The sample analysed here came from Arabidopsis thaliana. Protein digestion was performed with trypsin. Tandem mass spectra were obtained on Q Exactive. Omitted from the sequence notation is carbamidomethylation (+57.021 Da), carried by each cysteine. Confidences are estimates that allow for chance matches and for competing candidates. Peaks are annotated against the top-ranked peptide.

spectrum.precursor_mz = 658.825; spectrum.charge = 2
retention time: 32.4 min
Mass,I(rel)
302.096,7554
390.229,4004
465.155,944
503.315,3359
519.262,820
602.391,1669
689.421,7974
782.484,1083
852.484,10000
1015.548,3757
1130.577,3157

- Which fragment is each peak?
  y4 = 390.229; y5 +L = 503.315; y6 +V = 602.391; y7 +S = 689.421; y8 +Y = 852.484; y9 +Y = 1015.548; y10 +D = 1130.577; b3 +DAD = 302.096; b4 +Y = 465.155

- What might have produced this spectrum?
  DADYYSVLGVSK (prob. 99%)